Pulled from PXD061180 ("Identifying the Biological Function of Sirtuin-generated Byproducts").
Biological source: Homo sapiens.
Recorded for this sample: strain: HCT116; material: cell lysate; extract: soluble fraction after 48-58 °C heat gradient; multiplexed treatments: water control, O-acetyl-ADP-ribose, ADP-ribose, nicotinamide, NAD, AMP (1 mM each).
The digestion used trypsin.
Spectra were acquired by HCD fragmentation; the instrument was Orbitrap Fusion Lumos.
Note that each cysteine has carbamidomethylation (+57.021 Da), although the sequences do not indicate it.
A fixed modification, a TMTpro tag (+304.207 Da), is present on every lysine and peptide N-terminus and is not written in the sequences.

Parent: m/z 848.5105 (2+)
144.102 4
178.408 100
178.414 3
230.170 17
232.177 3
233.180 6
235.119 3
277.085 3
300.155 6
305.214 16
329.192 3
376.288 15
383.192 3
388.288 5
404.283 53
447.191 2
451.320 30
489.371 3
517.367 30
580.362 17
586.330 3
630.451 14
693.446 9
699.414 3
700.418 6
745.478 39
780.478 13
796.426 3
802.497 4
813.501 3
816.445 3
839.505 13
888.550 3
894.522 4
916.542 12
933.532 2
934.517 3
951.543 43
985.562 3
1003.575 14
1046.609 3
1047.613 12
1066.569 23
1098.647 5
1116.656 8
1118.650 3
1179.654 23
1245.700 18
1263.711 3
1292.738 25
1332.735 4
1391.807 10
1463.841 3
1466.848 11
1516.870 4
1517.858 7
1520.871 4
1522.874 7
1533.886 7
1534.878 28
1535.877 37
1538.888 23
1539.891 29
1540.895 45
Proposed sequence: VILDGNSLEK
Match confidence: confident
Monoisotopic mass: 1695.0064 Da; Precursor error: +0.0 ppm; Bond coverage: 9 of 9; Order not shown by the fragments: none
Matched peaks:
451.32 → y1
580.36 → y2
693.45 → y3
780.48 → y4
894.52 → y5
951.54 → y6
1066.57 → y7
1179.65 → y8
1292.74 → y9
404.28 → b1
517.37 → b2
630.45 → b3
745.48 → b4
802.50 → b5
916.54 → b6
1003.58 → b7
1116.66 → b8
1245.70 → b9
933.53 → y6-H2O
934.52 → y6-NH3
985.56 → b7-H2O
1098.65 → b8-H2O
376.29 → a1
489.37 → a2
888.55 → a6
839.51 → parent-H2O++
305.21 → cleaved tag